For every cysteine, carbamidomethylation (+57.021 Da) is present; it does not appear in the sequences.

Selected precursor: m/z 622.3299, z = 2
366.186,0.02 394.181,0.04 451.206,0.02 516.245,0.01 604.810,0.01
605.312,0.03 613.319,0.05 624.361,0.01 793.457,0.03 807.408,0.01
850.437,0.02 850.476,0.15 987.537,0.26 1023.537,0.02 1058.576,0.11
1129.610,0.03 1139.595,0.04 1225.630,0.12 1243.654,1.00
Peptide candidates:
1. NAAHGGISVVYR, probability 65%
2. NAAHGGLSVVYR, probability 30%
The sequence fits with Ile and with Leu.
Explained peaks, assuming the first:
| m/z | ion |
|---|---|
| 793.457 | y7 |
| 850.476 | y8 |
| 987.537 | y9 |
| 1058.576 | y10 |
| 1129.610 | y11 |
| 394.181 | b4 |
| 451.206 | b5 |
| 807.408 | b9 |
| 366.186 | a4 |
| 613.319 | p-H2O++ |
| 1243.654 | p |

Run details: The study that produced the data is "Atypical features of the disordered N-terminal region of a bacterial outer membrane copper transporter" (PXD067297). The sample comes from Caulobacter vibrioides NA1000. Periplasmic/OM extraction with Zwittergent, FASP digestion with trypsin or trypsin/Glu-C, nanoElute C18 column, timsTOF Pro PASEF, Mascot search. Recorded for this sample: strain: NA1000; medium: PYE. Digestion of the proteins employed trypsin. Instrument: timsTOF Pro.